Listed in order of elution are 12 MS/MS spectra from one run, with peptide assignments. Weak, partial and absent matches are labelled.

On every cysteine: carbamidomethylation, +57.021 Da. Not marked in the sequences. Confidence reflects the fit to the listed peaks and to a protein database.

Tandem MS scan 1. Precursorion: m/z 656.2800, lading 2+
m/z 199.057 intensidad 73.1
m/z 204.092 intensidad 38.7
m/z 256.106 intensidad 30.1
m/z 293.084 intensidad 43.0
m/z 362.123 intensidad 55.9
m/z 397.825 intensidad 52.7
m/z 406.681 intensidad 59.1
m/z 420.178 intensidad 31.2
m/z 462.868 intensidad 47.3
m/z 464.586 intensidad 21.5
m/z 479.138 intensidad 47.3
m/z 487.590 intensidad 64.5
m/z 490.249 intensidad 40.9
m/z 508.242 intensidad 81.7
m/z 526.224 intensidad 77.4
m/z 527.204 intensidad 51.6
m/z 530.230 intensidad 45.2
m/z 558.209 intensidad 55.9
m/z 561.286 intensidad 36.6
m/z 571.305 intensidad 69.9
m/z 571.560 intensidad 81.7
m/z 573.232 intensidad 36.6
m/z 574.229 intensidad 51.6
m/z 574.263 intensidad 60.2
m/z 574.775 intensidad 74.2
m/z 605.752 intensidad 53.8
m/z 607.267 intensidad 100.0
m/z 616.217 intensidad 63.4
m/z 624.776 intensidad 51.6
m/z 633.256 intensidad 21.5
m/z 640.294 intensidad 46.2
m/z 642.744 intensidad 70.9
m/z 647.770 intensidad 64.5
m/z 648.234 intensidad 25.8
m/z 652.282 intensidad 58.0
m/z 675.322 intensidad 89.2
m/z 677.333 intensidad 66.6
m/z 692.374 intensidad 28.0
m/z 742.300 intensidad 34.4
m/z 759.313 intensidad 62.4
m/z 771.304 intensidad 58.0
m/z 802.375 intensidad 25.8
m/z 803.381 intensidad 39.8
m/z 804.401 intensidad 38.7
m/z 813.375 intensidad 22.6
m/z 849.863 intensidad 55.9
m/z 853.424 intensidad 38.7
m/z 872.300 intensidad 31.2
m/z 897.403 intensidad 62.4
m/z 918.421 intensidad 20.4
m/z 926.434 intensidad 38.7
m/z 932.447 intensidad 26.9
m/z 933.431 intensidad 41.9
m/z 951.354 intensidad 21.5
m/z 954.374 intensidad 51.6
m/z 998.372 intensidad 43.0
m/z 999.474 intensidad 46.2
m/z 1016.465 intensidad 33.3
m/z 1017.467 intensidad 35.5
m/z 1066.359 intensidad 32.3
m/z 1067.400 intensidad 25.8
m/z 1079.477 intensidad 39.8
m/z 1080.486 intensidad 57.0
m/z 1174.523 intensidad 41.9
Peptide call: TMM(ox)EQNAEDVK
Reliability: 98%
Chemical formula: C51H86N14O22S2
Cleavages seen: 8 of 10
Precursor neutral mass: 1310.545 Da
Ions assigned:
675.32	y6
647.77	p-NH3++
362.12	b3-H2O
605.75	y10++
490.25	y4
803.38	y7
1079.48	y9
561.29	y5
573.23	b5-CH4SO
932.45	y8
951.35	b8

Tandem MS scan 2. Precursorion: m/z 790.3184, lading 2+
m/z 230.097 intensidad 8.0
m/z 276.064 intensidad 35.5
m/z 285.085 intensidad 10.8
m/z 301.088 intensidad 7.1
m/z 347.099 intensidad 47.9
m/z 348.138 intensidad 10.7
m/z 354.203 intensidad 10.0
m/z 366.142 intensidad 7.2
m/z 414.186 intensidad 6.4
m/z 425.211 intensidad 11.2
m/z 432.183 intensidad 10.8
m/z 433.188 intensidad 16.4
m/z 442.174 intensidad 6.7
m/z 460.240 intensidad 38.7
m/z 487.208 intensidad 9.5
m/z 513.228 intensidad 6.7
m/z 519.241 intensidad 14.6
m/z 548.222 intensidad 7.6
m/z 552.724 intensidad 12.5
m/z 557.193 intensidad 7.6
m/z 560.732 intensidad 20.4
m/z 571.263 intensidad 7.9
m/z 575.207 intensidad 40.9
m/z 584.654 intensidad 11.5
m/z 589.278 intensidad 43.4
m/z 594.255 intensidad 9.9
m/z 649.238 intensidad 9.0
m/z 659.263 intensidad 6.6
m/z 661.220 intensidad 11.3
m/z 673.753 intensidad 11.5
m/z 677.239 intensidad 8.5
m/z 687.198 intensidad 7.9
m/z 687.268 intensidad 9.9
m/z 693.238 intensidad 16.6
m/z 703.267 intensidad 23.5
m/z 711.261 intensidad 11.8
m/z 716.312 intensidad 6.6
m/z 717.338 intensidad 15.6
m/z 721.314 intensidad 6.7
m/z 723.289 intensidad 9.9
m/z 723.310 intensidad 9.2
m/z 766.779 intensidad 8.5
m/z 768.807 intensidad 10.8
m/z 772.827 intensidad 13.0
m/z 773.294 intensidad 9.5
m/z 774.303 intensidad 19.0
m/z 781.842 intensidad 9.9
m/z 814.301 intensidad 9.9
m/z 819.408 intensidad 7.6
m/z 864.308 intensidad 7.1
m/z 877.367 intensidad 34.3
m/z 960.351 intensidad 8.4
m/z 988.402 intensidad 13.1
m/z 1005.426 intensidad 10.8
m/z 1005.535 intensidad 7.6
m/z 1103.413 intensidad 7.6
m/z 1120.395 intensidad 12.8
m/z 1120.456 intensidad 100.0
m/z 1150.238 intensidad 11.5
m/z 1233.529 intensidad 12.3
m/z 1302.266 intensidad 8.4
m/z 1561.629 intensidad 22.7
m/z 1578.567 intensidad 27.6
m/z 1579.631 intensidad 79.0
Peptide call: CDAIDQCQEPESK
Reliability: 99%
Chemical formula: C61H98N18O27S2
Cleavages seen: 8 of 12
Precursor neutral mass: 1578.622 Da
Ions assigned:
1120.46	y9
1579.63	p
347.10	b3
589.28	y5
575.21	b5
460.24	y4
276.06	b2
877.37	y7
703.27	b6
560.73	y9++
717.34	y6
988.40	y8-NH3
1120.40	b9
1233.53	y10
1005.43	y8
571.26	y5-H2O
557.19	b5-H2O
1103.41	y9-NH3
442.17	b4-H2O

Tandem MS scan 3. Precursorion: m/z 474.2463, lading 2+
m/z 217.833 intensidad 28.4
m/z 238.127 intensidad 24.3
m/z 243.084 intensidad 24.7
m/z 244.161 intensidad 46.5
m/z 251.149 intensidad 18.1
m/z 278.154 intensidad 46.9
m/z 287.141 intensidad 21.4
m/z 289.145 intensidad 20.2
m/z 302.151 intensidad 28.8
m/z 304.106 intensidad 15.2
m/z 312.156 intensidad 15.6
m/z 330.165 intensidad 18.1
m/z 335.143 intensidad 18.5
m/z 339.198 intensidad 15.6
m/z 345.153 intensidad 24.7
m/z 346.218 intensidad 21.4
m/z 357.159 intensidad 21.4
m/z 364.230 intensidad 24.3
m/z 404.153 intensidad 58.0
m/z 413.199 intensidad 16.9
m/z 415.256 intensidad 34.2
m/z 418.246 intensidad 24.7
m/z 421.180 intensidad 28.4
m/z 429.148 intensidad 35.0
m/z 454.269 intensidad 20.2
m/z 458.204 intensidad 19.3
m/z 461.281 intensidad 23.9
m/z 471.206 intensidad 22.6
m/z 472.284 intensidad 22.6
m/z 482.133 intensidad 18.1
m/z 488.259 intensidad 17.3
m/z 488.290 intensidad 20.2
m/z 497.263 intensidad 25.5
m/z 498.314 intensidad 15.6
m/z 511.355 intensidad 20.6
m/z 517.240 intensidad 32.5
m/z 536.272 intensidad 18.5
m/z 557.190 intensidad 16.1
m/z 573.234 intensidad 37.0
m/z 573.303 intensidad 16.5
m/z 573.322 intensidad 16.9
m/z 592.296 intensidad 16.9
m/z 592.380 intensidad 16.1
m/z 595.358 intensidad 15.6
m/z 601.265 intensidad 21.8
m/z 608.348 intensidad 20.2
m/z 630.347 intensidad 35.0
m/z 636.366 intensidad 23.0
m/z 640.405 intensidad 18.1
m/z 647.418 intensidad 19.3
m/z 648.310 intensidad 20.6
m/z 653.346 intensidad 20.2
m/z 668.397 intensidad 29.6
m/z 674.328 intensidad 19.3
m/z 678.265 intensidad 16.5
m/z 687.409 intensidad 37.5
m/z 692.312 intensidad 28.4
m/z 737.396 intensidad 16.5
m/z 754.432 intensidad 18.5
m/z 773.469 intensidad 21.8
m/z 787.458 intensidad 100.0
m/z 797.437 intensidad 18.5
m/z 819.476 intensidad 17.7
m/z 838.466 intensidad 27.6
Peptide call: CTLTDLPK
Reliability: 95%
Chemical formula: C40H70N10O14S
Cleavages seen: 4 of 7
Precursor neutral mass: 946.478 Da
Ions assigned:
787.46	y7
244.16	y2
573.23	b5-H2O
668.40	y6-H2O
472.28	y4
357.16	b3-H2O
454.27	y4-H2O
458.20	b4-H2O
573.32	y5

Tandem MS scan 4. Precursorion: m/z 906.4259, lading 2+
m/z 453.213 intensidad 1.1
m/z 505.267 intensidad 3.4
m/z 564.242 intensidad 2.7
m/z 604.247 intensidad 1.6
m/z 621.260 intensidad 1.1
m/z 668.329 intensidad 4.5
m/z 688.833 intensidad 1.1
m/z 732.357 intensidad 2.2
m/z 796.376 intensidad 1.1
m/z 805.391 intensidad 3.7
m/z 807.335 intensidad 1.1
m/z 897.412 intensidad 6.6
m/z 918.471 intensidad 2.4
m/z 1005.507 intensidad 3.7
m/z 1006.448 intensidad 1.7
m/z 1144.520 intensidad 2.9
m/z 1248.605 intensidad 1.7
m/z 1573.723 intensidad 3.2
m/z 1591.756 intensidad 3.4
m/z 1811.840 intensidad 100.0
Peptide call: YGQSQGWSLHYTTQR
Reliability: 98%
Chemical formula: C80H114N24O25
Cleavages seen: 10 of 14
Precursor neutral mass: 1810.837 Da
Ions assigned:
1811.84	p
897.41	p-H2O++
668.33	y5
805.39	y6
1005.51	y8
1591.76	y13
505.27	y4
1573.72	y13-H2O
1144.52	b10
564.24	b5
918.47	y7
732.36	y12++
1248.61	y10
796.38	y13++
688.83	y11++
621.26	b6
807.34	b7

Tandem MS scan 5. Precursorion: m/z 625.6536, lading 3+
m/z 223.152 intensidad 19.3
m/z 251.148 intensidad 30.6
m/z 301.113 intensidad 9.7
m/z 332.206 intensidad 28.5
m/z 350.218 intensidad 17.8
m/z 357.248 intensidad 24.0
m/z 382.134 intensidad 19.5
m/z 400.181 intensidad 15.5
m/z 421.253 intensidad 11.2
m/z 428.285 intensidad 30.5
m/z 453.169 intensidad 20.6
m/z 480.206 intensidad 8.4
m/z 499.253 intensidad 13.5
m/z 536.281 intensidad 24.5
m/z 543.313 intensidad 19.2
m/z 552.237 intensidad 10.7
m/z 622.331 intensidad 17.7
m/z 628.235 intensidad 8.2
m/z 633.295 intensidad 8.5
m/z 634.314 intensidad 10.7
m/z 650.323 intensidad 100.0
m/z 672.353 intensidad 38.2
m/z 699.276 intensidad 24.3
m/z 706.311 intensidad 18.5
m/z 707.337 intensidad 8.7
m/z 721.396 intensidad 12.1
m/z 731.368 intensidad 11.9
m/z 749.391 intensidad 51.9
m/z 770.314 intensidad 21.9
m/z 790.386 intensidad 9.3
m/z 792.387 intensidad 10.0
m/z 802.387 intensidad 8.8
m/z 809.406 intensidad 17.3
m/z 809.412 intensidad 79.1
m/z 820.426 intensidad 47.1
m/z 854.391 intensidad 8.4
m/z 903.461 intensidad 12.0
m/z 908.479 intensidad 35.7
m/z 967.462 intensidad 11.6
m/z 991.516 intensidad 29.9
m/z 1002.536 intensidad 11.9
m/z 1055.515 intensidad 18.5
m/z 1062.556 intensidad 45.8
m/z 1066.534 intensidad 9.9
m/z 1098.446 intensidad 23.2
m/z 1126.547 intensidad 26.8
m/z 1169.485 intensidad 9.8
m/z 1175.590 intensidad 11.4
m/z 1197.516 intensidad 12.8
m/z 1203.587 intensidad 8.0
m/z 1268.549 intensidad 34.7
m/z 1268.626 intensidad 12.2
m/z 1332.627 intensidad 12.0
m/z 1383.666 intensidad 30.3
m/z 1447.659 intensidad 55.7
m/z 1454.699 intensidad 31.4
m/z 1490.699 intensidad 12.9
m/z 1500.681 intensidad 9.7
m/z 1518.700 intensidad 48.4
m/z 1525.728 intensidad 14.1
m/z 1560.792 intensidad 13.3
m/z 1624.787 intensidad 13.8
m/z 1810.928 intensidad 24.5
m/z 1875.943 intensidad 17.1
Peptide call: HLVANNVAM(ox)VHEDAPLK with an M+1 precursor
Reliability: 90%
Chemical formula: C81H132N24O25S
Cleavages seen: 11 of 16
Precursor neutral mass: 1873.939 Da (M+1 peak)
Ions assigned:
809.41	y7
1062.56	y10-CH4SO
672.35	y6
908.48	y8
251.15	b2
428.29	y4
991.52	y9-CH4SO
332.21	b3-H2O
1126.55	y10
357.25	y3
453.17	internal HEDA
382.13	internal HED
223.15	a2
543.31	y5
1055.52	y9
350.22	b3
421.25	b4
792.39	y7-NH3
1500.68	b14-NH3

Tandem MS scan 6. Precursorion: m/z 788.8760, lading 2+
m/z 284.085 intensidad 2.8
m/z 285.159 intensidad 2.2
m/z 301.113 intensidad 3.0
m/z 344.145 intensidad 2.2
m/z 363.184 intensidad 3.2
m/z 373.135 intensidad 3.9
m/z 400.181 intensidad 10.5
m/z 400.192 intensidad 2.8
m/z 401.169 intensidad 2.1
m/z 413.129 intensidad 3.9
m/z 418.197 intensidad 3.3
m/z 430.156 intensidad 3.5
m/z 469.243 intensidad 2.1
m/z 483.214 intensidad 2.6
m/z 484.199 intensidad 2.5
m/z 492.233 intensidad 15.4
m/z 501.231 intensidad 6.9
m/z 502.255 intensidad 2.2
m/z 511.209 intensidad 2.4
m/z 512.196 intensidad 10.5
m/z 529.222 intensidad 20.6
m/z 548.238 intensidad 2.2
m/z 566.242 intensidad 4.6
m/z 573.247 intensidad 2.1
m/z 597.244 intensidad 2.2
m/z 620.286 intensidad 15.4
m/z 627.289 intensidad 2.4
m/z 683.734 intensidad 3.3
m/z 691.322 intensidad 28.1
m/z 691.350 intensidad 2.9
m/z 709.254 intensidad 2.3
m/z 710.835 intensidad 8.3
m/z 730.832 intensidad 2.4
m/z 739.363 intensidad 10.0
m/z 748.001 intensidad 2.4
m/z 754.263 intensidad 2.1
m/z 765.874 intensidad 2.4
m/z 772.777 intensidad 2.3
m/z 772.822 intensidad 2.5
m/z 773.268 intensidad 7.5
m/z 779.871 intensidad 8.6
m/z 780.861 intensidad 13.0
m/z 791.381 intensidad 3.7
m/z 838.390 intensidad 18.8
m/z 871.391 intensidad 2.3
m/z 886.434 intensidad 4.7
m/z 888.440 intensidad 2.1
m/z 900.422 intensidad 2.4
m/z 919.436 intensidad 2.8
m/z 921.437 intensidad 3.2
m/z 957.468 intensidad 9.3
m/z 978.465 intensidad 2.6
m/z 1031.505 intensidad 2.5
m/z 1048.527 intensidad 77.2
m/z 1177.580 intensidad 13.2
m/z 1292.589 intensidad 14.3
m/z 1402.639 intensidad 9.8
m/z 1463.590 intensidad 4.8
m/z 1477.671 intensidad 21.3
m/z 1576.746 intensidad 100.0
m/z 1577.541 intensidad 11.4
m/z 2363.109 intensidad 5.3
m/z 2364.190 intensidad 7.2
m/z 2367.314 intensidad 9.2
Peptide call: VGQDEPLFAQEESK
Reliability: 99%
Chemical formula: C68H105N17O26
Cleavages seen: 10 of 13
Precursor neutral mass: 1575.737 Da
Ions assigned:
1576.75	p
1048.53	y9
691.32	y6
1477.67	y13
529.22	b5
838.39	y7
492.23	y4
620.29	y5
1292.59	y11
1177.58	y10
512.20	b5-NH3
400.18	b4
739.36	b7
1402.64	y12-H2O
957.47	b9
779.87	p-H2O++
710.84	y12++
501.23	a5
886.43	b8
373.14	internal QDE
430.16	internal GQDE
363.18	y3
301.11	internal GQD
1031.51	y9-NH3
511.21	b5-H2O
730.83	y13-NH3++
285.16	b3

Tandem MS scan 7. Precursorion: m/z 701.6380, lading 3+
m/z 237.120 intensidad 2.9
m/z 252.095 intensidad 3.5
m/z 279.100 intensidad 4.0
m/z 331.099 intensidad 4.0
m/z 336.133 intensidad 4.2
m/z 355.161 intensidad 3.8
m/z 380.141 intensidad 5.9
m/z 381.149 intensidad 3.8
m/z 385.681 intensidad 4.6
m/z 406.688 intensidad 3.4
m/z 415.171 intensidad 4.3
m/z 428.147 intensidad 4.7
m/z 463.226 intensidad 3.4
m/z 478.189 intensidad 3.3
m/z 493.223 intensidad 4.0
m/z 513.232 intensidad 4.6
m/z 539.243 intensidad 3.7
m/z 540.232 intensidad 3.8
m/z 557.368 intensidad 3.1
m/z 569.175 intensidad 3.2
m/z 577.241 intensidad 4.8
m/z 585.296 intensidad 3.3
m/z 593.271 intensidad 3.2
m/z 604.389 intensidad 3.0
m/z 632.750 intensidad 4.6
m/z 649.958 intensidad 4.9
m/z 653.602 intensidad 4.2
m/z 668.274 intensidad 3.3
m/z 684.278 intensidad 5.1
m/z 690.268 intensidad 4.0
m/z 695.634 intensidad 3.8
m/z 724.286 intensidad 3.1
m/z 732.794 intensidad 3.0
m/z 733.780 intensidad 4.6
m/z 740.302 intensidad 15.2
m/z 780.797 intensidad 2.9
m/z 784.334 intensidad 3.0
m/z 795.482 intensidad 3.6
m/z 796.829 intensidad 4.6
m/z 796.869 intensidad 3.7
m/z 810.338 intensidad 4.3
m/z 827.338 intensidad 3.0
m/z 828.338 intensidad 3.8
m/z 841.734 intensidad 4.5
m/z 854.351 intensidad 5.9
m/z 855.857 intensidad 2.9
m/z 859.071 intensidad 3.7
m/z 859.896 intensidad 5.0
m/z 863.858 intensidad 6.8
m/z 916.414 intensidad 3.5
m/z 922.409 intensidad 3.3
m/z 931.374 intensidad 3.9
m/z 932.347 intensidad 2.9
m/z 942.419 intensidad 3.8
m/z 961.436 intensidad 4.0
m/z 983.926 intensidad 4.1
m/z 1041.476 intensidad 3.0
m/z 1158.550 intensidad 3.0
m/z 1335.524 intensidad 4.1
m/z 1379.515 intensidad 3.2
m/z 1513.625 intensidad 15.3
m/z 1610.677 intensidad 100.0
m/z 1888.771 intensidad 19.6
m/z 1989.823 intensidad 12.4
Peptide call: LTYDPFCEHLSYDDAEK
Reliability: 99%
Chemical formula: C93H131N21O33S
Cleavages seen: 8 of 16
Precursor neutral mass: 2101.892 Da
Ions assigned:
1610.68	y13
1888.77	y15
1513.63	y12
740.30	y6
1989.82	y16
380.14	internal TYD
854.35	y14-H2O++
577.24	y5
796.83	y13-H2O++
493.22	b4
695.63	p-H2O+++
539.24	y9++
922.41	y8-H2O
827.34	y7

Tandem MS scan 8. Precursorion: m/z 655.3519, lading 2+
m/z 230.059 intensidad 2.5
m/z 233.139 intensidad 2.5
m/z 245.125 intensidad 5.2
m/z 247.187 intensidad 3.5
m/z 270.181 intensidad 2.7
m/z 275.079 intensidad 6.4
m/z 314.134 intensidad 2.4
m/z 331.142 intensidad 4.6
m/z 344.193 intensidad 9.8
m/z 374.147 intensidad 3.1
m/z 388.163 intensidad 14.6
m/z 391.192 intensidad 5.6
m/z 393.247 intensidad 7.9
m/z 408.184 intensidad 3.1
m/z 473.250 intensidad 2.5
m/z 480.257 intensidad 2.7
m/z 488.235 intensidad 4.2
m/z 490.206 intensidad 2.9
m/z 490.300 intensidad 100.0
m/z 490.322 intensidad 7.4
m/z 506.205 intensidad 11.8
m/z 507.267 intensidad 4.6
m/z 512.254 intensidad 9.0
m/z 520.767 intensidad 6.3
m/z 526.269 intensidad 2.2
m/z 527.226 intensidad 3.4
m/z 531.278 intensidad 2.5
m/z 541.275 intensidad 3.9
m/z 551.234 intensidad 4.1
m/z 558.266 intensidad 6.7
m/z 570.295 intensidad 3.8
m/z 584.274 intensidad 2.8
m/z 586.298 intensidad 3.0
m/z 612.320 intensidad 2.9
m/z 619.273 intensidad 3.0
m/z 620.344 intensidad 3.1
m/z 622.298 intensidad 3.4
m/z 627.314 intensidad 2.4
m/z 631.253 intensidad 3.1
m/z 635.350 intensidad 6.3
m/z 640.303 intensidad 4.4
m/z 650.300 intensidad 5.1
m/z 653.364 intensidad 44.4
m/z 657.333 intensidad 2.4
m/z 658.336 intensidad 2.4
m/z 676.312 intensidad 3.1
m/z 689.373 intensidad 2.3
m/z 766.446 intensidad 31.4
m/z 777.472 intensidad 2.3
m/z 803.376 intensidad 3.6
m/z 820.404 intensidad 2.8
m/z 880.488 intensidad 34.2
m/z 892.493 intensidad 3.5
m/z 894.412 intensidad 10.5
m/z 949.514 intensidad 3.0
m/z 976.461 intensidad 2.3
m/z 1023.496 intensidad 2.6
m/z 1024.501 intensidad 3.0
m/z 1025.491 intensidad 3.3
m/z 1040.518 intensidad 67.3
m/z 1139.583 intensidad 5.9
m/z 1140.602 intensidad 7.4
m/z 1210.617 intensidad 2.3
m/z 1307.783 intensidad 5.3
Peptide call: VAVCNLYPFVK
Reliability: 99%
Chemical formula: C62H96N14O15S
Cleavages seen: 8 of 10
Precursor neutral mass: 1308.689 Da
Ions assigned:
490.30	y4
1040.52	y8
653.36	y5
880.49	y7
766.45	y6
388.16	internal CNL
344.19	internal PFV
512.25	y8-NH3++
393.25	y3
275.08	internal CN
520.77	y8++
1139.58	y9
391.19	internal NLY
245.13	internal PF
331.14	internal AVC
640.30	b6-NH3
570.30	y9++
803.38	b7-NH3
527.23	b5-NH3
374.15	internal VCN
1024.50	y8-NH3 isotope
820.40	b7
270.18	b3
1023.50	y8-NH3
657.33	b6
1210.62	y10

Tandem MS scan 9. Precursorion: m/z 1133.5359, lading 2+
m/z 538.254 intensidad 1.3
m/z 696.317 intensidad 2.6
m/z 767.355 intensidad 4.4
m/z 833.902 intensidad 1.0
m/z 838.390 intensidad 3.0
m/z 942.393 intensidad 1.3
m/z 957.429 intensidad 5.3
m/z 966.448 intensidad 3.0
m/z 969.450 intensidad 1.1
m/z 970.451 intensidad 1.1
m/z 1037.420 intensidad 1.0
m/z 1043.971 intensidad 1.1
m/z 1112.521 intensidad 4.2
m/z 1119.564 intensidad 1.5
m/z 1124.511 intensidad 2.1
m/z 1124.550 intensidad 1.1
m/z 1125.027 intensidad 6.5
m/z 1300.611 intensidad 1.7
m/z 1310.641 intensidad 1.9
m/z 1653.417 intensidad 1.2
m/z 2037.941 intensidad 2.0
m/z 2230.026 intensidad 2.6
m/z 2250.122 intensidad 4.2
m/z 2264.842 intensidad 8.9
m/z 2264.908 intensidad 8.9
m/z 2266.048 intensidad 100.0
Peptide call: EVTGVNADGNPVFGAAAGTEDFK
Reliability: 90%
Chemical formula: C98H148N26O36
Cleavages seen: 7 of 22
Protein: Apolipoprotein Bb, tandem duplicate 2 (apobb.2, A0A8C2F5N8)
Precursor neutral mass: 2265.057 Da
Ions assigned:
2266.05	p
957.43	b10
767.36	y7
966.45	y10
838.39	y8
696.32	y6
2037.94	y21
1300.61	b13
538.25	y4

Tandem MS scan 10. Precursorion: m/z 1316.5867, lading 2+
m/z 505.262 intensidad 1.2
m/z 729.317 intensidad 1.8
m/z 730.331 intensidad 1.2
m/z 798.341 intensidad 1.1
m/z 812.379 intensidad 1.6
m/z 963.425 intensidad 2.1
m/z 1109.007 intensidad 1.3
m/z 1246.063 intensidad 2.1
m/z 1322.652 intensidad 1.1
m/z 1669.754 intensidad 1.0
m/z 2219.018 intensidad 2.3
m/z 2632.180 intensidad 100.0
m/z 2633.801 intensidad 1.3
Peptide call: AACLPTDSFPDGTICTISGYGATEK
Reliability: 60%
Precursor neutral mass: 2631.159 Da
Ions assigned:
2632.18	p
963.43	b9
729.32	b7
812.38	y8
1109.01	y21++
505.26	y5
798.34	b8-H2O

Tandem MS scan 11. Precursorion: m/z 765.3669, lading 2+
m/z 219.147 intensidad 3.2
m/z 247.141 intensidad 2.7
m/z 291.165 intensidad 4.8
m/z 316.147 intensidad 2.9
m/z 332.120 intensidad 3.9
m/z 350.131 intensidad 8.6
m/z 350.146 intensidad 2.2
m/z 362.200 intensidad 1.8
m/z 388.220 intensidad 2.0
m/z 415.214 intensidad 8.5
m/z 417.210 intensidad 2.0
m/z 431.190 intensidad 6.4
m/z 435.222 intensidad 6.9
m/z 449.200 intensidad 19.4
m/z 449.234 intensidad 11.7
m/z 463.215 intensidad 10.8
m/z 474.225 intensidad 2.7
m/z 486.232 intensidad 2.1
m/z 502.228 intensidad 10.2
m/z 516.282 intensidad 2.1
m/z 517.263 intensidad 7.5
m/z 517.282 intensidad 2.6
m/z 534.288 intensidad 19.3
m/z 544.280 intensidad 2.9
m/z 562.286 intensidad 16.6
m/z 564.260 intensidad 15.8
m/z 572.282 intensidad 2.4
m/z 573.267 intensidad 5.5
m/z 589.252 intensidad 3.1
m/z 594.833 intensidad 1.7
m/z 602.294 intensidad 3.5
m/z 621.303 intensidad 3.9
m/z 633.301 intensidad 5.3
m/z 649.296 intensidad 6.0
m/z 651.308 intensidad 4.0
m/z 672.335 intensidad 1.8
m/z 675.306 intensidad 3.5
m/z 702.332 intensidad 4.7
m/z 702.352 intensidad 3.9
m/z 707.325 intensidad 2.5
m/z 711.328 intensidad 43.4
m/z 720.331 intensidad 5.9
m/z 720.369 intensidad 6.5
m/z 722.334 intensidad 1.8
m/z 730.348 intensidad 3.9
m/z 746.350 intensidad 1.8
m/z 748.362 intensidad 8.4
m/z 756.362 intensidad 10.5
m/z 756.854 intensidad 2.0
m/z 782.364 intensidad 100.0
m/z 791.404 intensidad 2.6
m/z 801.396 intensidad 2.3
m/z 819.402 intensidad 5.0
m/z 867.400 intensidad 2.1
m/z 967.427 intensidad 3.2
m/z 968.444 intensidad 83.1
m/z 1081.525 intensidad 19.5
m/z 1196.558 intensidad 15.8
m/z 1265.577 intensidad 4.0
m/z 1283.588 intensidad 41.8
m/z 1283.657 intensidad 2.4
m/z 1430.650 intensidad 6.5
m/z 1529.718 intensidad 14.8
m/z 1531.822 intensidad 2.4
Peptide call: VFSDLWAFDSASGK
Reliability: 99%
Chemical formula: C71H100N16O22
Cleavages seen: 11 of 13
Precursor neutral mass: 1528.719 Da
Ions assigned:
782.36	y8
968.44	y9
711.33	y7
1283.59	y12
1081.53	y10
449.20	b4
534.29	a5
562.29	b5
564.26	y6
1196.56	y11
1529.72	p
449.23	y5
463.22	internal FSDL
756.36	p-H2O++
502.23	internal SDLW
350.13	internal FSD
748.36	b6
1430.65	y13
720.37	a6
431.19	b4-H2O
819.40	b7
291.17	y3
1265.58	y12-H2O
332.12	internal FSD-H2O
730.35	b6-H2O
219.15	a2
316.15	internal SDL
247.14	b2
791.40	a7
801.40	b7-H2O
486.23	internal DLWA
756.85	p-NH3++
362.20	y4

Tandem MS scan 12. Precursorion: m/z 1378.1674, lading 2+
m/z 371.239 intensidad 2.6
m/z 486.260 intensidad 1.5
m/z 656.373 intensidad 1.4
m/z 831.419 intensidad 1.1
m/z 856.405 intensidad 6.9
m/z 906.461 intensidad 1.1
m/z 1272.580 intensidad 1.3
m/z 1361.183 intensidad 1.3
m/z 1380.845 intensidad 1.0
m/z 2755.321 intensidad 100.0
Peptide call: VIEGPSSADPPCLSYLYYSAVDPVR
Reliability: 60%
Precursor neutral mass: 2754.320 Da
Ions assigned:
2755.32	p
856.41	b9
371.24	y3
486.26	y4
656.37	y6
906.46	y8

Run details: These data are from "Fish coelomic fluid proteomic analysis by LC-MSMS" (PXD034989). Protein cleavage by trypsin. What were the spectra measured on? timsTOF Pro.